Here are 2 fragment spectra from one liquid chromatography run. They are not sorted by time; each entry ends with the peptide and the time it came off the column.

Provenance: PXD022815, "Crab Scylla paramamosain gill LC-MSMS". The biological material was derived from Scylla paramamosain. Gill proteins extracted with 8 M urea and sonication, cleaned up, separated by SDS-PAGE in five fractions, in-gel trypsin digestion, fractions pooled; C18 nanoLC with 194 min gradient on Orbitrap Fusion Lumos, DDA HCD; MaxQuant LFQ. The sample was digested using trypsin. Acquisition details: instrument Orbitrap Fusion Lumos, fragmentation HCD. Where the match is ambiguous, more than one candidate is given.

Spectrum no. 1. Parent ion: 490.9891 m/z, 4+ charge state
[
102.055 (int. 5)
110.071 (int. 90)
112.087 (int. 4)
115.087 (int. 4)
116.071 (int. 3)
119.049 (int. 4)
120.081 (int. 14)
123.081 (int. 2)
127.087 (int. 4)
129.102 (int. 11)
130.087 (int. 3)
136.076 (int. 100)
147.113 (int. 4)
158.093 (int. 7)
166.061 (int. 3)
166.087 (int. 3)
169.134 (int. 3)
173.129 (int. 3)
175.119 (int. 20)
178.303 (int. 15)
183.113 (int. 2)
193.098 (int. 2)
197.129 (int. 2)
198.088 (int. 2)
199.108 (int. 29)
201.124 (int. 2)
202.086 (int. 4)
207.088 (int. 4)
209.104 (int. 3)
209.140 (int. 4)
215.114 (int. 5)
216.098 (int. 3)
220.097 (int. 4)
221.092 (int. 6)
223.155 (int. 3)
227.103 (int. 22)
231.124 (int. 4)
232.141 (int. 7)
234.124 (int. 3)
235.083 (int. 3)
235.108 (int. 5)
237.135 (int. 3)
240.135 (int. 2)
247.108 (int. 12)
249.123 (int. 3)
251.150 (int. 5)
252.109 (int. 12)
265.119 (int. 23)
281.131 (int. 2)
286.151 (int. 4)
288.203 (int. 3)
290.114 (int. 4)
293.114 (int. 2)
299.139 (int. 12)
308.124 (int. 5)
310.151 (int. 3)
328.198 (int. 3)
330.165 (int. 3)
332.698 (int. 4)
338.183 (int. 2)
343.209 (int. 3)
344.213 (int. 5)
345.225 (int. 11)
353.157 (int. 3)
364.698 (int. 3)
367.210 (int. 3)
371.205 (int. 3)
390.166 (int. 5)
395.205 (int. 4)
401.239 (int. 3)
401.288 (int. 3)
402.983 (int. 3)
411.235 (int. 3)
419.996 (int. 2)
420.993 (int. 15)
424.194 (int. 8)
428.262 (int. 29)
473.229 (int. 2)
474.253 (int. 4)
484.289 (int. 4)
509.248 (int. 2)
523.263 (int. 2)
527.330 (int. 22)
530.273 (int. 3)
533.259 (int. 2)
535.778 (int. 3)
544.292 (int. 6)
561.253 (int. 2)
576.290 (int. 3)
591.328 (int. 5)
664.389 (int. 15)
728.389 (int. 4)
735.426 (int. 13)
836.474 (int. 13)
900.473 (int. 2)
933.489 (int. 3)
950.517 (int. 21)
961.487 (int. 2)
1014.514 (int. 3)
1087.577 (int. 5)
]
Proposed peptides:
1. PEYYGSLHNTAHVM[+15.9949]LGR - high
Assigned peaks:
102.055: immonium E
110.071: immonium H
112.087: immonium R-NH3
136.076: immonium Y
158.093: y1-NH3
173.129: int(SL-CO)
175.119: y1
183.113: int(SL-H2O)
193.098: int(YG-CO)
198.088: int(NT-H2O)
199.108: a2
201.124: int(SL)
209.104: int(AH)
209.140: int(HV-CO)
215.114: y2-NH3
216.098: int(NT)
221.092: int(YG)
223.155: int(LH-CO)
227.103: b2
232.141: y2
237.135: int(HV)
251.150: int(LH)
252.109: int(HN)
265.119: int(EY-CO)
290.114: int(YGS-H2O)
293.114: int(EY)
308.124: int(YGS)
310.151: int(TAH)
328.198: y3-NH3
332.698: y6-CH4SO(2+)
338.183: int(SLH)
345.225: y3
353.157: int(HNT)
364.698: y6(2+)
390.166: b3
395.205: int(GSLH)
424.194: int(HNTA)
428.262: y4-CH4SO
474.253: y4-H2O
527.330: y5-CH4SO
544.292: y10-CH4SO(2+)
576.290: y10(2+)
591.328: y5
664.389: y6-CH4SO
728.389: y6
735.426: y7-CH4SO
836.474: y8-CH4SO
900.473: y8
950.517: y9-CH4SO
1014.514: y9
1087.577: y10-CH4SO
RT: 26.7 min

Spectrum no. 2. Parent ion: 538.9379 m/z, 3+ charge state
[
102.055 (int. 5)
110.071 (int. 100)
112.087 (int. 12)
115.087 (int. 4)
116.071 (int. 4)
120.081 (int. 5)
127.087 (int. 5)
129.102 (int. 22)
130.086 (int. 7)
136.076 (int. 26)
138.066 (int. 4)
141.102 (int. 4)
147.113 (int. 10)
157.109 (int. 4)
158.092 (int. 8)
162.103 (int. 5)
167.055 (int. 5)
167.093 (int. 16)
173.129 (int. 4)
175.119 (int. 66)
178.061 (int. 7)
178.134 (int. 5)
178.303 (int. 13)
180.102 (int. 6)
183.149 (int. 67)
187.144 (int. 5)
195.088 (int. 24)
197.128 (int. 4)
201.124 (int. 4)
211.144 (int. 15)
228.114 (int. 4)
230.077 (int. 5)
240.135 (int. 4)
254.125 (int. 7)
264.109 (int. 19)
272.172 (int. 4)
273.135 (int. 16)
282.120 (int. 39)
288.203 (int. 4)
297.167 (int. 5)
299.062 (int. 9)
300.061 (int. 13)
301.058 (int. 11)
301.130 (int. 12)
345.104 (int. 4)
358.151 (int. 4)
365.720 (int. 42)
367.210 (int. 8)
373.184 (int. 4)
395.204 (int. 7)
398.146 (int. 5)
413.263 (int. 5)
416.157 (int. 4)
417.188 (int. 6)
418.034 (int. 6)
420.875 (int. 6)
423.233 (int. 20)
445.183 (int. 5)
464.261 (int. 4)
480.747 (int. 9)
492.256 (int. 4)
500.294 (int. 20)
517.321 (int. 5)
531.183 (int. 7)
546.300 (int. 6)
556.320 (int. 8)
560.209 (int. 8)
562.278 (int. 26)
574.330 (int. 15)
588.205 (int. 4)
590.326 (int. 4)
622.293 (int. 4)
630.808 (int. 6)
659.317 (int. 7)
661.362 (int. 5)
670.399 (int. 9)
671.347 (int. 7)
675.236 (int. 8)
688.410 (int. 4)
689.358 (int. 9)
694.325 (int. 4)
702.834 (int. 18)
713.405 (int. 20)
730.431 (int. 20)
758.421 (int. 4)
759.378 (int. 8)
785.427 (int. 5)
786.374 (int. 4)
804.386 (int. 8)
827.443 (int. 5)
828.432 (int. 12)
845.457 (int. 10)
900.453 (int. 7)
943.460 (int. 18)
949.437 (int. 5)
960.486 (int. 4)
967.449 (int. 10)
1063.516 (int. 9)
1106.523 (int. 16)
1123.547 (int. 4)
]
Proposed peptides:
1. PLSGHYDDGGVSVRR - high
Assigned peaks:
110.071: immonium H
112.087: immonium R-NH3
136.076: immonium Y
157.109: y1-H2O
158.092: y1-NH3
167.093: int(GH-CO)
173.129: int(LS-CO)
175.119: y1
183.149: a2
195.088: int(GH)
201.124: int(LS)
211.144: b2
230.077: int(DGG)
264.109: int(SGH-H2O)
273.135: int(HY-CO)
282.120: int(SGH)
301.130: int(HY)
345.104: int(DDGG)
358.151: int(GHY)
365.720: y7(2+)
395.204: int(LSGH)
413.263: y3-NH3
416.157: int(HYD)
423.233: y8(2+)
445.183: int(SGHY)
464.261: a5
480.747: y9(2+)
492.256: b5
500.294: y4-NH3
517.321: y4
531.183: int(HYDD)
562.278: y10(2+)
622.293: y11-NH3(2+)
630.808: y11(2+)
659.317: y12(2+)
694.325: y13-NH3(2+)
702.834: y13(2+)
713.405: y7-NH3
730.431: y7
759.378: y14(2+)
827.443: y8-H2O
828.432: y8-NH3
845.457: y8
943.460: y9-NH3
960.486: y9
1106.523: y10-NH3
1123.547: y10
RT: 16.7 min